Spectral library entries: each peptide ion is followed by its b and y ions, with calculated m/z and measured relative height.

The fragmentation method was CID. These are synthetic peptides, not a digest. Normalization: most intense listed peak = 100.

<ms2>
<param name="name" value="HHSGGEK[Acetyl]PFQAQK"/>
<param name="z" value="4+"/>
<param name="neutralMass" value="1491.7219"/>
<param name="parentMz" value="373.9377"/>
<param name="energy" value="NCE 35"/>
<mz>775.348 718.388 621.336 609.786 605.243 574.268 510.238 509.272 476.200 474.267 452.562 449.546 436.704 419.179 406.860 388.178 383.181 362.157 359.698 358.857 346.208 340.495 311.171 303.125 296.836 291.472 275.171 259.121 237.637 202.419 181.582 173.608 147.113 121.391</mz>
<relInt>4 10 7 11 2 18 21 2 2 86 2 18 49 10 37 100 36 10 30 7 89 55 2 9 2 6 8 18 4 1 1 3 15 2</relInt>
<assignment>"b7" "y6" "y5" "b11++" "b6" "b10++" "b9++" "y8++" "b5" "y4" "y12+++" "b12+++" "b8++" "b4" "b11+++" "b7++" "b10+++" "b3" "y6++" "y9+++" "y3" "b9+++" "y5++" "b6++" "y7+++" "b8+++" "y2" "b7+++" "y4++" "b6+++" "b3++" "y3++" "y1" "b3+++"</assignment>
</ms2>

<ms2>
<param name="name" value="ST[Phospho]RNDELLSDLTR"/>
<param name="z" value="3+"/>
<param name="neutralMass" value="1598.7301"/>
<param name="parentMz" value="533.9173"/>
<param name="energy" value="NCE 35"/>
<mz>1009.435 896.351 817.478 783.267 756.856 713.317 704.394 662.793 654.224 606.251 591.310 548.737 539.197 505.221 504.278 473.764 448.679 425.154 409.243 392.137 389.251 352.701 327.616 296.158 276.167 213.081 175.119</mz>
<relInt>1 12 2 5 1 3 19 5 2 5 60 6 1 100 19 2 21 1 5 4 7 14 1 4 5 1 2</relInt>
<assignment>"b8" "b7" "y7" "b6" "y12++" "b12++" "y6" "b11++" "b5" "b10++" "y5" "b9++" "b4" "b8++" "y4" "y8++" "b7++" "b3" "y7++" "b6++" "y3" "y6++" "b5++" "y5++" "y2" "b3++" "y1"</assignment>
</ms2>

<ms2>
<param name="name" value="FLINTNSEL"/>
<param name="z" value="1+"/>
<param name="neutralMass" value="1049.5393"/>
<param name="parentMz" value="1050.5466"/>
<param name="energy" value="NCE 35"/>
<mz>919.452 903.478 790.394 703.377 677.310 589.334 563.267 488.287 462.219 374.244</mz>
<relInt>100 8 83 29 58 29 17 15 6 2</relInt>
<assignment>"b8" "y8" "y7" "b6" "y6" "b5" "y5" "b4" "y4" "b3"</assignment>
</ms2>

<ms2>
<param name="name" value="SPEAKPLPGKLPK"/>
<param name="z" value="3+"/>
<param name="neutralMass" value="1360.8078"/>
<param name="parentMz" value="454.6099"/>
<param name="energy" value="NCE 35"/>
<mz>849.556 723.404 639.419 637.895 610.320 608.358 589.369 559.832 542.366 524.847 513.267 503.290 489.329 485.345 439.243 410.732 385.172 376.755 362.205 357.250 320.213 314.135 305.663 244.166 185.092</mz>
<relInt>13 43 77 19 6 13 100 19 21 45 6 4 15 2 4 13 9 2 49 6 68 15 4 6 21</relInt>
<assignment>"y8" "b7" "y6" "y12++" "b6" "b12++" "y11++" "b11++" "y5" "y10++" "b5" "b10++" "y9++" "y4" "b9++" "b8++" "b4" "y7++" "b7++" "y3" "y6++" "b3" "b6++" "y2" "b2"</assignment>
</ms2>

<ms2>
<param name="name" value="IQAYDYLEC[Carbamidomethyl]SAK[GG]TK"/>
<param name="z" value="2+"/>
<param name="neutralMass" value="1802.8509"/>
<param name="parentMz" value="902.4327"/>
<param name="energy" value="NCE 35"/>
<mz>1657.753 1562.716 1556.705 1491.678 1328.615 1314.567 1243.530 1213.588 1156.498 1050.525 996.467 937.441 867.425 845.891 829.380 808.398 781.861 754.341 746.343 664.811 648.367 607.298 591.277 561.336 490.298 476.250 313.187</mz>
<relInt>6 58 19 34 54 7 5 60 9 70 15 100 16 45 2 70 61 14 8 3 32 3 14 21 23 6 16</relInt>
<assignment>"b13" "y12" "b12" "y11" "y10" "b11" "b10" "y9" "b9" "y8" "b8" "y7" "b7" "y13++" "b13++" "y6" "y12++" "b6" "y11++" "y10++" "y5" "y9++" "b5" "y4" "y3" "b4" "b3"</assignment>
</ms2>

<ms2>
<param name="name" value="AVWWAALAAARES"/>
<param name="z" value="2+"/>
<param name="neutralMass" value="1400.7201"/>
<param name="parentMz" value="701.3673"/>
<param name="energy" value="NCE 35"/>
<mz>1296.685 1231.622 1167.642 1045.542 1011.541 940.504 869.467 859.463 798.430 788.426 717.389 685.346 648.846 616.315 614.309 604.305 584.325 543.271 533.268 462.231 391.194 357.192 235.092</mz>
<relInt>2 1 61 5 35 46 54 9 35 15 12 16 100 9 15 32 91 6 46 36 31 11 7</relInt>
<assignment>"b12" "y11" "b11" "y10" "b10" "b9" "b8" "y9" "b7" "y8" "y7" "b6" "b12++" "y11++" "b5" "y6" "b11++" "b4" "y5" "y4" "y3" "b3" "y2"</assignment>
</ms2>

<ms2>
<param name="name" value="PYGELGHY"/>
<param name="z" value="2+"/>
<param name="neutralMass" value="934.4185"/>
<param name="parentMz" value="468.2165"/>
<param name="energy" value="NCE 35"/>
<mz>838.373 754.352 675.310 618.288 617.293 560.271 489.246 447.187 419.690 377.680 376.162 319.140 318.145 261.123 182.081</mz>
<relInt>26 9 100 5 5 4 13 11 3 32 9 7 4 24 5</relInt>
<assignment>"y7" "b7" "y6" "y5" "b6" "b5" "y4" "b4" "y7++" "b7++" "y3" "y2" "b3" "b2" "y1"</assignment>
</ms2>

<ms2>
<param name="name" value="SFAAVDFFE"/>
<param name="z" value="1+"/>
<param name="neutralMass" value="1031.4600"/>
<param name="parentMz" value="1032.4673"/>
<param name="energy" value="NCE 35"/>
<mz>885.414 798.367 738.346 727.330 656.293 591.277 557.224 476.250 377.182 306.145</mz>
<relInt>100 15 67 10 9 15 4 15 4 1</relInt>
<assignment>"b8" "y7" "b7" "y6" "y5" "b6" "y4" "b5" "b4" "b3"</assignment>
</ms2>

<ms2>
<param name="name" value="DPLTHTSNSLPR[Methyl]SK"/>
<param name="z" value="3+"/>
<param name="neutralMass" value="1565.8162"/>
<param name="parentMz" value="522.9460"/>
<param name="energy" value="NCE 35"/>
<mz>953.432 726.402 710.863 701.430 677.875 665.325 621.333 614.398 570.810 564.278 533.762 502.280 501.314 477.220 451.756 433.704 427.219 408.240 376.682 326.171 307.703 251.161 213.087</mz>
<relInt>7 5 2 5 22 2 56 2 34 2 5 39 100 12 5 5 10 5 5 10 5 7 5</relInt>
<assignment>"b9" "y13++" "b13++" "y6" "y12++" "b6" "y11++" "y5" "y10++" "b5" "b10++" "y9++" "y4" "b9++" "y8++" "b8++" "b4" "y7++" "b7++" "b3" "y5++" "y4++" "b2"</assignment>
</ms2>

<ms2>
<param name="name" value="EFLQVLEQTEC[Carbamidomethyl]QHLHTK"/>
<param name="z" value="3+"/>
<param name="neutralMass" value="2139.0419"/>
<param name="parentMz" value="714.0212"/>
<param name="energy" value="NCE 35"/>
<mz>1052.494 997.475 987.515 932.473 923.452 875.931 859.456 811.901 763.421 762.367 730.413 705.825 641.304 635.362 617.329 577.275 526.751 518.261 462.229 390.202 385.219 277.118</mz>
<relInt>5 2 3 24 2 36 3 86 24 100 1 44 12 3 4 6 4 3 4 2 1 2</relInt>
<assignment>"y8" "b16++" "b8" "y15++" "y7" "y14++" "b7" "y13++" "y6" "y12++" "b6" "y11++" "y10++" "y5" "b5" "y9++" "y8++" "b4" "y7++" "b3" "y3" "b2"</assignment>
</ms2>

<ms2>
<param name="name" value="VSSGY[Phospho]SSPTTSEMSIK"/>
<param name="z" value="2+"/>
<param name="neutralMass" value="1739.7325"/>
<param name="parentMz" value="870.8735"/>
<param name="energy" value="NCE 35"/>
<mz>1594.634 1554.639 1481.550 1467.607 1410.586 1394.518 1263.478 1167.556 1134.435 1080.524 1047.403 993.492 946.355 896.439 845.308 821.339 795.392 777.823 748.255 734.307 705.797 694.344 661.223 607.312 574.191 497.250 478.269 347.229</mz>
<relInt>4 2 1 6 5 5 4 41 2 33 3 100 3 5 2 18 15 50 8 13 3 26 6 10 11 1 8 5</relInt>
<assignment>"b15" "y14" "b14" "y13" "y12" "b13" "b12" "y11" "b11" "y10" "b10" "y9" "b9" "y8" "b8" "y15++" "y7" "y14++" "b7" "y13++" "y12++" "y6" "b6" "y5" "b5" "y9++" "y4" "y3"</assignment>
</ms2>

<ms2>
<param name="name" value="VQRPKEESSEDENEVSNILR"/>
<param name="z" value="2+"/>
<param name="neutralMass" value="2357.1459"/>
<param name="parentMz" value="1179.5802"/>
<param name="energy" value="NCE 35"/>
<mz>1974.925 1957.873 1756.798 1749.777 1657.730 1620.735 1528.687 1491.692 1414.645 1404.660 1317.628 1285.602 1188.585 1170.575 1130.046 1092.524 1073.559 1066.017 1041.532 1035.982 987.966 979.440 954.500 944.516 922.419 867.468 830.473 829.369 738.426 702.834 701.430 609.383 602.362 585.791 515.330 401.287 384.235</mz>
<relInt>13 5 3 4 12 14 3 20 13 5 2 87 14 53 1 3 100 9 3 4 2 5 3 24 2 20 4 2 12 6 17 8 4 1 2 1 8</relInt>
<assignment>"y17" "b17" "b15" "y15" "b14" "y14" "b13" "y13" "b12" "y12" "y11" "b11" "y10" "b10" "y19++" "b19++" "y9" "y18++" "b9" "b18++" "y17++" "b17++" "b8" "y8" "b16++" "b7" "y7" "b14++" "b6" "y12++" "y6" "b5" "y5" "b10++" "y4" "y3" "b3"</assignment>
</ms2>

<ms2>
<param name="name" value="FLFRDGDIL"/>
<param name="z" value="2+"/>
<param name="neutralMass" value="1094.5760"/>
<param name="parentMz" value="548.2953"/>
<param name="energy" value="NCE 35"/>
<mz>964.489 948.515 851.405 835.431 736.378 688.362 679.356 564.329 532.261 482.748 474.761 426.206 418.219 417.234 408.228 360.213 261.160 245.186</mz>
<relInt>56 2 56 72 3 9 4 10 4 100 5 17 3 9 3 4 23 8</relInt>
<assignment>"b8" "y8" "b7" "y7" "b6" "y6" "b5" "b4" "y5" "b8++" "y8++" "b7++" "y7++" "y4" "b3" "y3" "b2" "y2"</assignment>
</ms2>

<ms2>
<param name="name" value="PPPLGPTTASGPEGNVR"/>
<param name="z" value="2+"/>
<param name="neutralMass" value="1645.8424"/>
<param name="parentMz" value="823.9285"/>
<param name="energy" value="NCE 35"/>
<mz>1452.744 1355.691 1242.607 1202.605 1185.586 1088.533 987.485 886.438 815.401 775.402 728.369 726.876 678.349 671.347 621.807 593.297 462.271 445.252 405.250</mz>
<relInt>17 2 12 4 13 1 3 6 8 100 6 29 1 3 3 2 3 5 2</relInt>
<assignment>"y15" "y14" "y13" "b13" "y12" "y11" "y10" "y9" "y8" "y16++" "y7" "y15++" "y14++" "y6" "y13++" "y12++" "b5" "y4" "b4"</assignment>
</ms2>